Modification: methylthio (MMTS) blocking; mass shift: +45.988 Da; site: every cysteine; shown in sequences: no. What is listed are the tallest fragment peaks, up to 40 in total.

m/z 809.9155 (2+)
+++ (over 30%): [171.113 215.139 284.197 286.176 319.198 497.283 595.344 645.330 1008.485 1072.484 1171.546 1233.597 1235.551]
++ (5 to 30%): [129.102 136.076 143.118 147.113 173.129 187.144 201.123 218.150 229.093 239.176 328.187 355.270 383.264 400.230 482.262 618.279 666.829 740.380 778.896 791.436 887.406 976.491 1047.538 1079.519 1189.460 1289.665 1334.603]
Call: SLEPIASATLESGSEK
Confidence in the match: 0.90
Alternative assignments: none close
Molecular formula: C68H115N17O28
Mass error: +4.1 ppm
Bonds covered: 5 of 15
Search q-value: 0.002
Precursor neutral mass: 1617.816 Da
Order not fixed by the main ion series: S1-L2, P4-I5, S7-E15
Fragment ions:
ion	m/z
y1	147.113
y10	1008.485
y11	1079.519
y13	1289.665
y13++	645.330
b2	201.123
y1-H2O	129.102
y6-H2O	618.279
a2	173.129
Apparently also in the isolation window: VALVYGQM(+15.99)NEPPGAR, charge 2, m/z 809.41; its peaks: b2 171.113, b3 284.197, b4 383.264, y4 400.230, y5 497.283, y8 887.406, y10 1072.484, y11 1235.551

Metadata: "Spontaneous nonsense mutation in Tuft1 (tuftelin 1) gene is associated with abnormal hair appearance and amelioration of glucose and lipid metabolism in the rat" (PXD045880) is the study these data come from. Derived from Rattus norvegicus. Conditions of this sample: strain: BXH6 recombinant inbred; material: liver; genotype: wild type. The peptides come from proteins digested with trypsin. The fragmentation method was HCD, and the measurements were made on Orbitrap Exploris 480.